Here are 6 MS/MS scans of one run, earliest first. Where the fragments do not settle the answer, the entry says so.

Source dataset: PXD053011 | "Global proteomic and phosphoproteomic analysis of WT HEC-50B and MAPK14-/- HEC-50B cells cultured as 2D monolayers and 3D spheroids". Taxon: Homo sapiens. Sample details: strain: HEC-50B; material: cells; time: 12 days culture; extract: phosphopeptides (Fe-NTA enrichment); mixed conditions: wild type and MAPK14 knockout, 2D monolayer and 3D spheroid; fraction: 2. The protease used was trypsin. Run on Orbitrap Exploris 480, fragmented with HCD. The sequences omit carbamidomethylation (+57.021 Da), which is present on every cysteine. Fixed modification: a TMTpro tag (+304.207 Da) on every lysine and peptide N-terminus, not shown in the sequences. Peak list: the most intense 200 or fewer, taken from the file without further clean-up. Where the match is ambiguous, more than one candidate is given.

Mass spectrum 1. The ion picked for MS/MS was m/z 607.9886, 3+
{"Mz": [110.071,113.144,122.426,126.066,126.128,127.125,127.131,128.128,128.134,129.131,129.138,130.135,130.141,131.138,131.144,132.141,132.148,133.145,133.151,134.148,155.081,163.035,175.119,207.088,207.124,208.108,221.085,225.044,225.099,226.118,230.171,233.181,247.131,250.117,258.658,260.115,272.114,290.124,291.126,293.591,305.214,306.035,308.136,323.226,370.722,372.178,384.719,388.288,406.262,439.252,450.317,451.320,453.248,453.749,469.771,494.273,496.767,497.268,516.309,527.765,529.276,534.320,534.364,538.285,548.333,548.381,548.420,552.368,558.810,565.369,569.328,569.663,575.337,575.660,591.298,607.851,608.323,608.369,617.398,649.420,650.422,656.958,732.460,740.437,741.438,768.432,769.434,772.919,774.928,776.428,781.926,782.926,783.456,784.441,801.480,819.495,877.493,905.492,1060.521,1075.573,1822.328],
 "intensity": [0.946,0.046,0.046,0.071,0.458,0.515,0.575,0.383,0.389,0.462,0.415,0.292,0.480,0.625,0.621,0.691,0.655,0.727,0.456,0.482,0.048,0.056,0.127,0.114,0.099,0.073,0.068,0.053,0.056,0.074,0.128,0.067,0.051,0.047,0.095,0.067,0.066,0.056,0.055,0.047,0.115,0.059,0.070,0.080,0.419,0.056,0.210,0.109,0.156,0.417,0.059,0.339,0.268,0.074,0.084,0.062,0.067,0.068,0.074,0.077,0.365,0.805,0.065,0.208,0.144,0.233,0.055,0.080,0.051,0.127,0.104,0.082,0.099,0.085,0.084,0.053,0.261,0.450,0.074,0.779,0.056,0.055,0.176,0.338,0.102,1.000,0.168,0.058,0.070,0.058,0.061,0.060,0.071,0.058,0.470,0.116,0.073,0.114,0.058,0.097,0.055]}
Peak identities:
ion	m/z
y1 +K	451.320
y2 +T	552.368
y3 +P	649.420
y6^2 +HST(ph)	527.765
b1 +T	406.262
b2 +Q	534.320
b4 +PH	768.432
b4^2	384.719
b5 +H	905.492
b5^2	453.248
b6^2 +S	496.767
y4-H3PO4	732.460
y5-H3PO4	819.495
b2-H2O	516.309
b7-H3PO4^2	538.285
a4	740.437
a5	877.493
internal-HS-H2O	207.088
internal-HS	225.099
internal-QP	226.118
internal-PHH	372.178
H immonium	110.071
tag ion	305.214
reporter	126.128
reporter	127.125
reporter	127.131
reporter	128.128
reporter	128.134
reporter	129.131
reporter	129.138
reporter	130.135
reporter	130.141
reporter	131.138
reporter	131.144
reporter	132.141
reporter	132.148
reporter	133.145
reporter	133.151
reporter	134.148
b5^2 13C	453.749
b6^2 13C	497.268
y3 13C	650.422
a4 13C	741.438
b4 13C	769.434
Possible sequences:
- TQPHHST(ph)PTK, 98%

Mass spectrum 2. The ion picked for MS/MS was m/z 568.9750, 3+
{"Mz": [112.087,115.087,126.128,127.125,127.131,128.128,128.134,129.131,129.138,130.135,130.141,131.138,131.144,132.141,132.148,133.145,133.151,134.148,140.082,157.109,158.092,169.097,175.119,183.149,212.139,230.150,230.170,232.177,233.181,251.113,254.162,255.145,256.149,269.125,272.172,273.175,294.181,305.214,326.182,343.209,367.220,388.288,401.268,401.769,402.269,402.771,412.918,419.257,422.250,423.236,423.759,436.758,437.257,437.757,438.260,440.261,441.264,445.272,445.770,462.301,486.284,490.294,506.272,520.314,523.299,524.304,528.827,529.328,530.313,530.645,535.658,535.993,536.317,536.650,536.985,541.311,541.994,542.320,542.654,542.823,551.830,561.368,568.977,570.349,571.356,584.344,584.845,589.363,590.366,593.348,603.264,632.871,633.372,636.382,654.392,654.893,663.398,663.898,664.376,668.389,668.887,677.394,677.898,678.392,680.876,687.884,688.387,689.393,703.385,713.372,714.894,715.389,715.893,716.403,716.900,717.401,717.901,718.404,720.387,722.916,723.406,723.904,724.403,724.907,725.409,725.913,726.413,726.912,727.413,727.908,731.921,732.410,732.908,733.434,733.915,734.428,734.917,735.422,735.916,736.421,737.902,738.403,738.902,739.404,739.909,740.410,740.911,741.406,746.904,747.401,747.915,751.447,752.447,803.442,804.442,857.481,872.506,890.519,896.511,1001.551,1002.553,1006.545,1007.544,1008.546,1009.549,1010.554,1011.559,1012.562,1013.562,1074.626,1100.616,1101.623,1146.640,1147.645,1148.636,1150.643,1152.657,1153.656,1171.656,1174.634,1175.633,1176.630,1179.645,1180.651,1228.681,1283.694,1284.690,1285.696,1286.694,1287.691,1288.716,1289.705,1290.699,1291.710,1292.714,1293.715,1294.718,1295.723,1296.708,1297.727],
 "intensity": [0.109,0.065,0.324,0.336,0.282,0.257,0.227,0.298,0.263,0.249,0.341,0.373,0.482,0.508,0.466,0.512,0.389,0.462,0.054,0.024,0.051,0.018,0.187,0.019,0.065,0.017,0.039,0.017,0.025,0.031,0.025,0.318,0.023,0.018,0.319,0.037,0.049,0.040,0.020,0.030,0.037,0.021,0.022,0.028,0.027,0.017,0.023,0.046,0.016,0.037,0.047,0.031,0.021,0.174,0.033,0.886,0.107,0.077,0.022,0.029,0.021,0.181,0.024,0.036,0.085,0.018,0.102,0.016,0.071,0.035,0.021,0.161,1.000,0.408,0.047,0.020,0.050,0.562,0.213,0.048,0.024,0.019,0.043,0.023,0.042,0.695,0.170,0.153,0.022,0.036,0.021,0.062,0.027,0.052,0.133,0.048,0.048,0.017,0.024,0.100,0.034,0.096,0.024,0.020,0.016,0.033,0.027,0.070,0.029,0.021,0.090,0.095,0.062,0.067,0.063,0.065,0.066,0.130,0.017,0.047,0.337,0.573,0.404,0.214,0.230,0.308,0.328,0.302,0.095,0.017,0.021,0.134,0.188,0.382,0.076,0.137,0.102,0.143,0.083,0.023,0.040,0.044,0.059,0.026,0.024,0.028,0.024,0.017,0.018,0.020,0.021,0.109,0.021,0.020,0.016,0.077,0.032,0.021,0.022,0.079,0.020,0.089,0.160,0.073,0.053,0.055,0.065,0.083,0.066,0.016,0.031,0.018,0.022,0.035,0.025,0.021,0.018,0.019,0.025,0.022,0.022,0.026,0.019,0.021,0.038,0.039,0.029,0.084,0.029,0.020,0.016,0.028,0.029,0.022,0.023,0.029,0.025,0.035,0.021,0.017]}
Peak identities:
ion	m/z
y1 +R	175.119
y2 +P	272.172
y3 +A	343.209
y4 +P	440.261
b2 +GG	419.257
b3 +A	490.294
b4 +V	589.363
b5 +E	718.404
b6^2 +R	437.757
b7^2 +P	486.284
y1-H2O	157.109
y1-NH3	158.092
y2-H2O	254.162
y2-NH3	255.145
y3-NH3	326.182
y4-H2O	422.250
y4-NH3	423.236
y5-H3PO4	523.299
y5-H2O	603.264
y6-H3PO4	636.382
y7-H3PO4	733.434
y7-H3PO4^2	367.220
y8-H3PO4^2	445.272
b4-H2O	571.356
b6-NH3	857.481
b9-H3PO4^2	584.344
b10-H3PO4^2	632.871
b11-H3PO4^2	668.389
a3	462.301
a4	561.368
prec-H3PO4^3	536.317
prec^3	568.977
internal-PA	169.097
R-NH3 immonium	112.087
tag ion	305.214
reporter	126.128
reporter	127.125
reporter	127.131
reporter	128.128
reporter	128.134
reporter	129.131
reporter	129.138
reporter	130.135
reporter	130.141
reporter	131.138
reporter	131.144
reporter	132.141
reporter	132.148
reporter	133.145
reporter	133.151
reporter	134.148
y2-NH3 13C	256.149
y2 13C	273.175
b6^2 13C	438.260
y4 13C	441.264
y8-H3PO4^2 13C	445.770
y5-H3PO4 13C	524.304
prec-H3PO4^3 13C	536.650
prec-H3PO4^3 13C2	536.985
b9-H3PO4^2 13C	584.845
b4 13C	590.366
b10-H3PO4^2 13C	633.372
b11-H3PO4^2 13C	668.887
Possible sequences:
- GGAVERPLT(ph)PAPR, 99%

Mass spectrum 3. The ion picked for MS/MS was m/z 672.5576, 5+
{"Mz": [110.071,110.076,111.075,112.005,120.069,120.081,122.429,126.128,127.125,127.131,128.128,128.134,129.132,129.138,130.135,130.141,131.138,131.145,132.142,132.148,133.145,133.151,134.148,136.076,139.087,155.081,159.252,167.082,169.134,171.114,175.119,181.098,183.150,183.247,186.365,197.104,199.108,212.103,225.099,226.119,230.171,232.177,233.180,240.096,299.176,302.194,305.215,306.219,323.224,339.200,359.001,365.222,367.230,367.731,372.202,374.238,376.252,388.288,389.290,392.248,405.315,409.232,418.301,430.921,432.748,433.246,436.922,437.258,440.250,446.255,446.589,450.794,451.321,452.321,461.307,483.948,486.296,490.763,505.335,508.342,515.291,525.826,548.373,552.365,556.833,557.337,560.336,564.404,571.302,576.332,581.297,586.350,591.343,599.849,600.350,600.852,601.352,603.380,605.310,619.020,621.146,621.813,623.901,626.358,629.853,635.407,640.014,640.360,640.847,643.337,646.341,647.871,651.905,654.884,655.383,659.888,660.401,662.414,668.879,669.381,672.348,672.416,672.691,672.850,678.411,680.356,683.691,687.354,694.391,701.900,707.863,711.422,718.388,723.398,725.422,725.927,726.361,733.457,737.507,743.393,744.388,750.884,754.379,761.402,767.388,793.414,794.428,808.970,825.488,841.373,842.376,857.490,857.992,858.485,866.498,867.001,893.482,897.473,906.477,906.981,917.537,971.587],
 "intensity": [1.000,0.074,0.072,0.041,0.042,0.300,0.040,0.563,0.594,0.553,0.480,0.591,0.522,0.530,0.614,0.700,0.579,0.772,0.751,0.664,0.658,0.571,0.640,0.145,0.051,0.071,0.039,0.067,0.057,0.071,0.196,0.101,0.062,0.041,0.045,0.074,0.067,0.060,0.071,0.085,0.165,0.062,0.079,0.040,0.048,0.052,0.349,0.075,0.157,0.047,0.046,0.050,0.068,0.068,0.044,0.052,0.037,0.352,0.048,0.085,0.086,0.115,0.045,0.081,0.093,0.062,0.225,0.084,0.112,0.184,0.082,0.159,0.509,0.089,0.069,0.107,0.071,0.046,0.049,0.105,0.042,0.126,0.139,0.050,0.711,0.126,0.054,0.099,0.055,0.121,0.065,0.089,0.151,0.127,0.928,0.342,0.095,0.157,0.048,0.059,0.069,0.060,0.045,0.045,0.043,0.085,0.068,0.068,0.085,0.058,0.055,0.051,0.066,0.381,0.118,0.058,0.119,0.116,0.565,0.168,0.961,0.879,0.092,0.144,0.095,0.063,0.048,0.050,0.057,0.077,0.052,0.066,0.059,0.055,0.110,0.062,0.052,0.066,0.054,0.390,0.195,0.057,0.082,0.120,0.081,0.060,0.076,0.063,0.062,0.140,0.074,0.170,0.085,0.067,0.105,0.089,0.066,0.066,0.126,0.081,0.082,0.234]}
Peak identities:
ion	m/z
y1 +R	175.119
y3 +PH	409.232
y7	841.373
b2^2 +KY	450.794
b4^2 +PD	556.833
b5^2 +S	600.350
b6^2 +H	668.879
b6^3	446.255
b7^2 +L	725.422
b7^3	483.948
y6-H3PO4	646.341
y7-H3PO4	743.393
y7-H3PO4^2	372.202
y11-H3PO4^2	750.884
y14-H3PO4^2	906.477
b5-H2O^2	591.343
H immonium	110.071
Y immonium	136.076
tag ion	305.215
reporter	126.128
reporter	127.125
reporter	127.131
reporter	128.128
reporter	128.134
reporter	129.132
reporter	129.138
reporter	130.135
reporter	130.141
reporter	131.138
reporter	131.145
reporter	132.142
reporter	132.148
reporter	133.145
reporter	133.151
reporter	134.148
H immonium 13C	111.075
tag ion 13C	306.219
b6^3 13C	446.589
b4^2 13C	557.337
b5^2 13C	600.852
b5^2 13C2	601.352
b6^2 13C	669.381
b7^2 13C	725.927
y7 13C	842.376
y14-H3PO4^2 13C	906.981
Possible sequences:
- KYPDSHLPTLGSKT(ph)PPAS(ph)PHR, 85%
- KYPDSHLPTLGS(ph)KTPPAS(ph)PHR, 15%

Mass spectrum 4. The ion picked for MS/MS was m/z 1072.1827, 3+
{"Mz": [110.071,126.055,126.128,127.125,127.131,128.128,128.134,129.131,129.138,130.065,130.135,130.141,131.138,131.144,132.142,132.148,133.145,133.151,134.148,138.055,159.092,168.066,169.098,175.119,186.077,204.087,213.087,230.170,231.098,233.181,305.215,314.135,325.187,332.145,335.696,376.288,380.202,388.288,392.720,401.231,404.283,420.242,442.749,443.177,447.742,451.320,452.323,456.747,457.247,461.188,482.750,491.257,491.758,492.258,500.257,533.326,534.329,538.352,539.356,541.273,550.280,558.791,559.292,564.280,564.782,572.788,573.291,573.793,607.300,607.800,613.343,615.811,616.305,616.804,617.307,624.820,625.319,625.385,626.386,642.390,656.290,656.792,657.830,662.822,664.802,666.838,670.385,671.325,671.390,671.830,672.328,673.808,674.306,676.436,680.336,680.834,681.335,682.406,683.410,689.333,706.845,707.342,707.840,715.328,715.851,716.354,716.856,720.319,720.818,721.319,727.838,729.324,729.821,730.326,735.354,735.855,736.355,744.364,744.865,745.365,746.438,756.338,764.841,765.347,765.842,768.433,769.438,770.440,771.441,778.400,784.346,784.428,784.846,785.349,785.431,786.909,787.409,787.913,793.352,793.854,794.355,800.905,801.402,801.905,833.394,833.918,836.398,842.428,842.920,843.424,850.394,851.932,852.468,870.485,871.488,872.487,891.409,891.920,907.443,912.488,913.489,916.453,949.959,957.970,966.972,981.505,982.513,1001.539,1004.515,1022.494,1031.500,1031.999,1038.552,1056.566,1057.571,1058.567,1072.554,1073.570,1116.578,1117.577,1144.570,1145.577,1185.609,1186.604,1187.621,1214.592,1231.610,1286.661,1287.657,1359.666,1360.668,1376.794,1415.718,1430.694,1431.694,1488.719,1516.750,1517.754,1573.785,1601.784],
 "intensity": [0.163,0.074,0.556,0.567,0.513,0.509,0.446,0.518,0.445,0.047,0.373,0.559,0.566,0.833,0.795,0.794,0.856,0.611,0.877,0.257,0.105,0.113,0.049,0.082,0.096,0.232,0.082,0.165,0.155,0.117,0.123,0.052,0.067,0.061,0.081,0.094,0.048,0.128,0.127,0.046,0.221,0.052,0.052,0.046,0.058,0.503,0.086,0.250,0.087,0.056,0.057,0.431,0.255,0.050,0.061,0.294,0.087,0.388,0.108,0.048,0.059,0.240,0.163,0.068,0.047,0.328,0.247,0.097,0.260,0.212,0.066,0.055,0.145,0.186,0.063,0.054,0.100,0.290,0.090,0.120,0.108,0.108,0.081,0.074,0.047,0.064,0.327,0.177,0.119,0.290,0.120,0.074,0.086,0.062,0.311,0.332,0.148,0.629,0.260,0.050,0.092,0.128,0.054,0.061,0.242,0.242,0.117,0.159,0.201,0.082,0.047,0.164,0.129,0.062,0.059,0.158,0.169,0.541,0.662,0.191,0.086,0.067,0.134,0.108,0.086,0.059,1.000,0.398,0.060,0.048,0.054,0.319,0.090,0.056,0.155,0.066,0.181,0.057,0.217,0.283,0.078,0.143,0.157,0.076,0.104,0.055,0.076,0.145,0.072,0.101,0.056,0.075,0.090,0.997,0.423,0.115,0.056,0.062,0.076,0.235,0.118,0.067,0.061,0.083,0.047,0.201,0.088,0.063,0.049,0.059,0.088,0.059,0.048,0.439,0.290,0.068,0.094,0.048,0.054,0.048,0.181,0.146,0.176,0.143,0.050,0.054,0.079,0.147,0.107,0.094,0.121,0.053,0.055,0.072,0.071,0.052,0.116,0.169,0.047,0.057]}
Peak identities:
ion	m/z
y1 +K	451.320
y2 +S	538.352
y3 +S	625.385
y4 +G	682.406
y5 +S	769.438
y6 +T	870.485
y7 +W	1056.566
y8 +E	1185.609
y9 +T	1286.661
y11 +TE	1516.750
b1 +V	404.283
b2 +E	533.326
b3 +H	670.385
b3^2	335.696
b4 +N	784.428
b4^2	392.720
b5 +Q	912.488
b5^2	456.747
b9^2	729.324
b10^2 +A	764.841
b11^2 +G	793.352
y6-H2O	852.468
y7-H2O	1038.552
b5-H2O^2	447.742
b6-H3PO4	981.505
b6-H3PO4^2	491.257
b7-H3PO4	1144.570
b7-H3PO4^2	572.788
b8-H3PO4	1231.610
b8-H3PO4^2	616.305
b8-H2O^2	656.290
b9-H3PO4	1359.666
b9-H3PO4^2	680.336
b9-H2O^2	720.319
b10-H3PO4	1430.694
b10-H3PO4^2	715.851
b11-H3PO4^2	744.364
b11-H2O^2	784.346
b11-NH3^2	784.846
b12-H3PO4^2	800.905
b13-H2O^2	891.409
a1	376.288
a3	642.390
internal-TE-H2O	213.087
internal-TE	231.098
internal-TET-H2O	314.135
internal-TET	332.145
internal-TETE	461.188
H immonium	110.071
W immonium	159.092
tag ion	305.215
reporter	126.128
reporter	127.125
reporter	127.131
reporter	128.128
reporter	128.134
reporter	129.131
reporter	129.138
reporter	130.135
reporter	130.141
reporter	131.138
reporter	131.144
reporter	132.142
reporter	132.148
reporter	133.145
reporter	133.151
reporter	134.148
y1 13C	452.323
b5^2 13C	457.247
b6-H3PO4^2 13C	491.758
b6-H3PO4^2 13C2	492.258
b2 13C	534.329
y2 13C	539.356
b7-H3PO4^2 13C	573.291
b7-H3PO4^2 13C2	573.793
b8-H3PO4^2 13C	616.804
b8-H3PO4^2 13C2	617.307
y3 13C	626.386
b8-H2O^2 13C	656.792
b3 13C	671.390
b9-H3PO4^2 13C	680.834
b9-H3PO4^2 13C2	681.335
y4 13C	683.410
b10-H3PO4^2 13C	716.354
b10-H3PO4^2 13C2	716.856
b9-H2O^2 13C	720.818
b9-H2O^2 13C2	721.319
b9^2 13C	729.821
b9^2 13C2	730.326
b11-H3PO4^2 13C	744.865
b11-H3PO4^2 13C2	745.365
b10^2 13C	765.347
b10^2 13C2	765.842
y5 13C	770.440
y5 13C2	771.441
b11-NH3^2 13C	785.349
b4 13C	785.431
b11^2 13C	793.854
b11^2 13C2	794.355
b12-H3PO4^2 13C	801.402
b12-H3PO4^2 13C2	801.905
y6 13C	871.488
y6 13C2	872.487
b5 13C	913.489
b6-H3PO4 13C	982.513
y7 13C	1057.571
y7 13C2	1058.567
b7-H3PO4 13C	1145.577
y8 13C	1186.604
y9 13C	1287.657
b9-H3PO4 13C	1360.668
b10-H3PO4 13C	1431.694
y11 13C	1517.754
Possible sequences:
- VEHNQS(ph)YSQAGITETEWTSGSSK, 95%

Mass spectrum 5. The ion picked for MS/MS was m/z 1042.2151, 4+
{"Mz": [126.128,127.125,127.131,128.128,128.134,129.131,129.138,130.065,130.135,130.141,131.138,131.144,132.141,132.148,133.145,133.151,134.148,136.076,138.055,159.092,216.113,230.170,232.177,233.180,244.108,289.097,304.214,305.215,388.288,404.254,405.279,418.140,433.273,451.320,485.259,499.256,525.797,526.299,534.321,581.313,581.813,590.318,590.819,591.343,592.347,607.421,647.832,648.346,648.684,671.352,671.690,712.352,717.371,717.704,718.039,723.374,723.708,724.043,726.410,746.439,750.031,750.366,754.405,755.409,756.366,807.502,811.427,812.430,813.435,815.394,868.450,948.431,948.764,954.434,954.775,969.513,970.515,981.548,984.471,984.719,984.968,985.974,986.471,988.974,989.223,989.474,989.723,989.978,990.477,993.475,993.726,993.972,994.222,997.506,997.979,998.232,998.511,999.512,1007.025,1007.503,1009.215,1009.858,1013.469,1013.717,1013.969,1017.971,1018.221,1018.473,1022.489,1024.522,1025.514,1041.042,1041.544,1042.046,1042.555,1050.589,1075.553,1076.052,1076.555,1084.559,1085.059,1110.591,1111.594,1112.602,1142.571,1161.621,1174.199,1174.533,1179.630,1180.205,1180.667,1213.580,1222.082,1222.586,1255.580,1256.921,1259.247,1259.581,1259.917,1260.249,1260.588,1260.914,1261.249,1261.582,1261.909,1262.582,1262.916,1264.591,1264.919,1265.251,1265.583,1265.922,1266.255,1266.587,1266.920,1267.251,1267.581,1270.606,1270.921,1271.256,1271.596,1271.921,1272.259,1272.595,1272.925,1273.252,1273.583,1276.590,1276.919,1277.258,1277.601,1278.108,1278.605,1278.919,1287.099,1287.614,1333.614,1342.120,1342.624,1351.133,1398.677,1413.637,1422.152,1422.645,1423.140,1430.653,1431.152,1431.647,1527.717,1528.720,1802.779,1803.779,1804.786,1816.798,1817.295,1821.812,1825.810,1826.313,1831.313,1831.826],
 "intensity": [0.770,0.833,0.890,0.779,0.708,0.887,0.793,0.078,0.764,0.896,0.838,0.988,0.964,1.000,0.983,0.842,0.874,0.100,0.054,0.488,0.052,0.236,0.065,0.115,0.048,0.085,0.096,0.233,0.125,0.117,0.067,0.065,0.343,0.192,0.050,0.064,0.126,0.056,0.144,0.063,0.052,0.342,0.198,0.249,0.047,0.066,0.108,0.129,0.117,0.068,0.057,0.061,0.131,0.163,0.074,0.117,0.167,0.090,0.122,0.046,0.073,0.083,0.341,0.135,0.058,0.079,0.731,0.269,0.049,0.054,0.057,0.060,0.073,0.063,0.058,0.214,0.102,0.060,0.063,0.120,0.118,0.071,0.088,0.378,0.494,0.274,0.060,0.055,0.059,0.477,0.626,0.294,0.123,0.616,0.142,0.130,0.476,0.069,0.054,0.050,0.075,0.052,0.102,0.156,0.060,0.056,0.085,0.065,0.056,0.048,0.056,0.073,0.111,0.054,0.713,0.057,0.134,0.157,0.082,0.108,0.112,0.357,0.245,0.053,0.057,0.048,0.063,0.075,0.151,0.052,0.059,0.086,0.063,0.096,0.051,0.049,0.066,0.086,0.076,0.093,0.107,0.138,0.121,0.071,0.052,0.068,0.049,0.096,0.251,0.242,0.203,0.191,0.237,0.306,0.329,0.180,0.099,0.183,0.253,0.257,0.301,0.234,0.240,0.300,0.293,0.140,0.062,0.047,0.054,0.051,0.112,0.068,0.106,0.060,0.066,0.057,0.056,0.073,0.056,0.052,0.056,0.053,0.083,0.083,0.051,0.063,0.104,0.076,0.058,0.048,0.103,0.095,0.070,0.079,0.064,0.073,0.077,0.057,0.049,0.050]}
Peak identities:
ion	m/z
y1 +K	451.320
y2 +R	607.421
y2^2	304.214
y4 +AE	807.502
y4^2	404.254
y6 +NE	1050.589
y6^2	525.797
y7 +E	1179.630
y7^2	590.318
y8^2 +D	647.832
y9^2 +E	712.352
y11^3 +SK	648.346
b1 +Q	433.273
b2 +T	534.321
b3 +G	591.343
b4 +Y	754.405
b5 +G	811.427
b6 +W	997.506
b7 +I	1110.591
b9 +CQ	1398.677
b10 +E	1527.717
b12 +CD	1802.779
y7-H2O	1161.621
y7-H2O^2	581.313
a1	405.279
a4	726.410
a6	969.513
internal-GW-CO	216.113
internal-GW	244.108
internal-CQ	289.097
internal-CQE	418.140
Y immonium	136.076
W immonium	159.092
tag ion	305.215
reporter	126.128
reporter	127.125
reporter	127.131
reporter	128.128
reporter	128.134
reporter	129.131
reporter	129.138
reporter	130.135
reporter	130.141
reporter	131.138
reporter	131.144
reporter	132.141
reporter	132.148
reporter	133.145
reporter	133.151
reporter	134.148
y6^2 13C	526.299
y7-H2O^2 13C	581.813
y7^2 13C	590.819
b3 13C	592.347
y11^3 13C	648.684
b4 13C	755.409
b5 13C	812.430
b5 13C2	813.435
a6 13C	970.515
b6 13C	998.511
b6 13C2	999.512
b7 13C	1111.594
b7 13C2	1112.602
b10 13C	1528.720
b12 13C	1803.779
b12 13C2	1804.786
Possible sequences:
- QTGYGWICQECDSS(ph)S(ph)SKEDENEAERK, 20%
- QTGYGWICQECDSSS(ph)S(ph)KEDENEAERK, 20%
- QTGYGWICQECDS(ph)S(ph)SSKEDENEAERK, 20%
- QTGYGWICQECDS(ph)SS(ph)SKEDENEAERK, 15%

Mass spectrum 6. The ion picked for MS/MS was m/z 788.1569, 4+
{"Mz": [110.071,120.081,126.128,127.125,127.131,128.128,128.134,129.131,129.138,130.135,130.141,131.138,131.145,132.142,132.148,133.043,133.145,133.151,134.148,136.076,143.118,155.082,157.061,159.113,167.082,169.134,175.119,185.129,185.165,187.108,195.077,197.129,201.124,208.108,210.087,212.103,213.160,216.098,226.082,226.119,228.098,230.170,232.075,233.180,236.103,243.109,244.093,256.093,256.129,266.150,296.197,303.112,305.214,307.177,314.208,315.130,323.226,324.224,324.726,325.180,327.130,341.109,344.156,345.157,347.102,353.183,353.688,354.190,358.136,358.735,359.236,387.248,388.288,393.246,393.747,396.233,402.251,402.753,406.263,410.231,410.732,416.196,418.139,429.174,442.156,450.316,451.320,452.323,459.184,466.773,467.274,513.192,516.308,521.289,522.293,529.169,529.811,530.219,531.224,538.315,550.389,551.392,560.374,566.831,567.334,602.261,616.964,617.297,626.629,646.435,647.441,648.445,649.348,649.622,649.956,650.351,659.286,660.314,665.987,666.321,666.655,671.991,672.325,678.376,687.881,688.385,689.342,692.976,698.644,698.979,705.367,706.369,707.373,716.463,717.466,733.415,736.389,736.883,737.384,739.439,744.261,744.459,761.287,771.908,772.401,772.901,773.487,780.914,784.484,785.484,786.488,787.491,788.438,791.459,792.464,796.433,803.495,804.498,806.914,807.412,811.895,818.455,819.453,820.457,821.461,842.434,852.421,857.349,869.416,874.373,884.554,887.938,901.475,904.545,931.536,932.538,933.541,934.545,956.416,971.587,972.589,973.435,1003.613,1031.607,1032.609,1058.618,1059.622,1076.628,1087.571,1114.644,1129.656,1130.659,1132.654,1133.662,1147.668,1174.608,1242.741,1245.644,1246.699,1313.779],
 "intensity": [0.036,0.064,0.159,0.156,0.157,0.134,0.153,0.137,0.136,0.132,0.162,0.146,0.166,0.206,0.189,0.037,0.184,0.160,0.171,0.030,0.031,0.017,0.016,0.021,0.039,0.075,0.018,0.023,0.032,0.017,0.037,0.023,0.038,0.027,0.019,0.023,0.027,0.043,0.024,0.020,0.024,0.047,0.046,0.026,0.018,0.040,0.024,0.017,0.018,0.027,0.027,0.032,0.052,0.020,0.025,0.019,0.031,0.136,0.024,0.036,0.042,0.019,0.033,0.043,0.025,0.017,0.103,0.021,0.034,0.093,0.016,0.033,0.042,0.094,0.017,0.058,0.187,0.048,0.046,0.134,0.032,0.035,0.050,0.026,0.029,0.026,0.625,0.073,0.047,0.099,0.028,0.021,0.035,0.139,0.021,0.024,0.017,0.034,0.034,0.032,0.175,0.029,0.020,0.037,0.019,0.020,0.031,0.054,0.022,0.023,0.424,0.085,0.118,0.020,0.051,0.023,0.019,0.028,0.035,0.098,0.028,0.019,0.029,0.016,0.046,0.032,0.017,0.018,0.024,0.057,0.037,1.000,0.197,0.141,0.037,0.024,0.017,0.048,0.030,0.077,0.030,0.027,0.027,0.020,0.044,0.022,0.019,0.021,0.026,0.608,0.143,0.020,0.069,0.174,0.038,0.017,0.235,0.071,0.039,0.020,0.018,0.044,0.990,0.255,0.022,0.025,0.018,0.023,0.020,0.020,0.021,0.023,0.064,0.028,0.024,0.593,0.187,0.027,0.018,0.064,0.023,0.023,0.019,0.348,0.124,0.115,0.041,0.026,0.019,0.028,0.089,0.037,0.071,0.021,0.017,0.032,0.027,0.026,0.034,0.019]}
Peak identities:
ion	m/z
y1 +K	451.320
y2 +V	550.389
y3 +P	647.441
y3^2	324.224
y5 +SS(ph)	901.475
y7 +SV	1087.571
y8 +S	1174.608
y9 +A	1245.644
b1 +T	406.263
b2 +D	521.289
b3 +Q	649.348
b4 +G	706.369
b5 +I	819.453
b6 +L	932.538
b7 +V	1031.607
b8 +T	1132.654
b9 +N	1246.699
y4-H3PO4	716.463
y4-H2O	796.433
y4-H3PO4^2	358.735
y5-H3PO4	803.495
y5-H3PO4^2	402.251
y8-H3PO4	1076.628
y9-H3PO4	1147.668
b4-NH3	689.342
b8-H2O	1114.644
a4	678.376
a5	791.459
a6	904.545
a7	1003.613
internal-SV-CO	159.113
internal-PV-CO	169.134
internal-AL	185.129
internal-LV-CO	185.165
internal-SV	187.108
internal-PV	197.129
internal-VT	201.124
internal-LV	213.160
internal-TN	216.098
internal-AC	232.075
internal-NQ	243.109
internal-DQ	244.093
internal-LVT-H2O	296.197
internal-ACA	303.112
internal-LVT	314.208
internal-QDA	315.130
internal-TNQ	344.156
internal-CAL	345.157
internal-DAC	347.102
internal-NQD	358.136
internal-ACAL	416.196
internal-DACA	418.139
internal-NQDA	429.174
internal-TNQD	459.184
C(cam) immonium	133.043
tag ion	305.214
reporter	126.128
reporter	127.125
reporter	127.131
reporter	128.128
reporter	128.134
reporter	129.131
reporter	129.138
reporter	130.135
reporter	130.141
reporter	131.138
reporter	131.145
reporter	132.142
reporter	132.148
reporter	133.145
reporter	133.151
reporter	134.148
y3^2 13C	324.726
y4-H3PO4^2 13C	359.236
y5-H3PO4^2 13C	402.753
y1 13C	452.323
b2 13C	522.293
y2 13C	551.392
y3 13C	648.445
b3 13C	650.351
b4 13C	707.373
y4-H3PO4 13C	717.466
a5 13C	792.464
y5-H3PO4 13C	804.498
b5 13C	820.457
b5 13C2	821.461
b6 13C	933.541
b6 13C2	934.545
b7 13C	1032.609
b8 13C	1133.662
Possible sequences:
- TDQGILVTNQDACALASSVSS(ph)PVK, 99%